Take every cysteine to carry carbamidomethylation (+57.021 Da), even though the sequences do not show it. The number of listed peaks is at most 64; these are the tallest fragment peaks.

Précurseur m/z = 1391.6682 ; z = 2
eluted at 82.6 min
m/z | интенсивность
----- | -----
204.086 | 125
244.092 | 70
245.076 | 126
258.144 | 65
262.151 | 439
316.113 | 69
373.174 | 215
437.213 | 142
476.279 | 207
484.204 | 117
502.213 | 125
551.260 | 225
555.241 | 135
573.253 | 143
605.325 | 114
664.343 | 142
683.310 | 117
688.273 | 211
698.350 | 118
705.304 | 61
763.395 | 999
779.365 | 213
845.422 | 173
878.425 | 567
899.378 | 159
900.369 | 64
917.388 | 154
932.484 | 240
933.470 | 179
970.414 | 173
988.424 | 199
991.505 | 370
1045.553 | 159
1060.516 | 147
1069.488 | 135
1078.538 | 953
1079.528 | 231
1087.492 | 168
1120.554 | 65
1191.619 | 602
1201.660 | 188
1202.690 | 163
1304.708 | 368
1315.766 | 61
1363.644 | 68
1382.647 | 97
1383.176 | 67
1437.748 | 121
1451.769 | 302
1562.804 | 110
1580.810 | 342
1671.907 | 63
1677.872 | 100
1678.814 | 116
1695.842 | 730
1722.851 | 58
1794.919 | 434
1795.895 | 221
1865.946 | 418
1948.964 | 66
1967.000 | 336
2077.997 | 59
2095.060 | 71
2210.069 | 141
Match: SGLDEADQTAVDEFLLSLDGTENKSK
Certainty: 0.99
Could also be: none found
Mods: none; Theoretical neutral mass: 2781.3192 Da; Precursor error: +0.9 ppm; Bonds covered: 19 of 25; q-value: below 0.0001; Protein: Enolase (DPMN_159151, A0A9D4IQG2); Protein positions: 80-105; Protein's organism: Dreissena polymorpha; Stretches of unproven order: S1-L3, G20-T21, N23-K26
Interpreted peaks: y4 (476.279) | y5 (605.325) | y7 (763.395) | y8 (878.425) | y9 (991.505) | y10 (1078.538) | y11 (1191.619) | y12 (1304.708) | y13 (1451.769) | y14 (1580.810) | y15 (1695.842) | y16 (1794.919) | y17 (1865.946) | y17²⁺ (933.470) | y18 (1967.000) | y19 (2095.060) | y20 (2210.069) | b3 (258.144) | b4 (373.174) | b5 (502.213) | b6 (573.253) | b7 (688.273) | b9 (917.388) | b10 (988.424) | b11 (1087.492) | y10-H2O (1060.516) | y14-H2O (1562.804) | y15-NH3 (1678.814) | y18-H2O (1948.964) | y19-NH3 (2077.997) | b5-H2O (484.204) | b6-H2O (555.241) | b9-H2O (899.378) | b9-NH3 (900.369) | b10-H2O (970.414) | b11-H2O (1069.488) | p-H2O²⁺ (1382.647) | p-NH3²⁺ (1383.176) | int. DQ (244.092) | int. DE (245.076) | int. DEA (316.113)

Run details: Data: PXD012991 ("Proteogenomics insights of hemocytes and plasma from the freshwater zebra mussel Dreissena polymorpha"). The biological material was derived from Dreissena polymorpha. Proteins were digested with trypsin. The data come from Q Exactive.